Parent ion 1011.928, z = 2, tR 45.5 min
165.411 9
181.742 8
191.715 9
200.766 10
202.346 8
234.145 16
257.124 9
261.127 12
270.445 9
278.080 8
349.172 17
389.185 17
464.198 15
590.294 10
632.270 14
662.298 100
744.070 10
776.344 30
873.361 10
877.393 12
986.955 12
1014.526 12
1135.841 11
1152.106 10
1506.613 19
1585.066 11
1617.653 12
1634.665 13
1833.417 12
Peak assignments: 234.145 y(2) +SK | 349.172 y(3) +D | 464.198 y(4) +D | 662.298 y(6) +PT | 776.344 y(7) +N | 877.393 y(8) +T | 1506.613 y(13) | 1634.665 y(14) +Q | 261.127 b(2) +M[Oxidation]L | 389.185 b(3) +Q | 632.270 b(5) +QD | 1617.653 y(14)-NH3 | 873.361 y(15)-NH3^2+ | 257.124 QQ internal
Best match: M[Oxidation]LQQDEEQQTNPTDDSK
Match probability: 99%
Mods: oxidation on M1
Formula: C79H127N23O37S
Theoretical neutral mass: 2021.8484 Da
Matched intensity: 67%
Bond coverage: 10 of 16
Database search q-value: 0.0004
Protein: Nuclear pore complex protein Nup205 (Nup205, Q8IQV9)
Organism: Drosophila melanogaster
Observed mass: 2021.841 Da
Residues whose order the peaks leave open: M1-L2, E6-Q9, P12-T13, S16-K17

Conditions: The specimen is from Drosophila melanogaster. Cleavage enzyme: trypsin. The measurements used Q Exactive Plus as the mass spectrometer and HCD for fragmentation.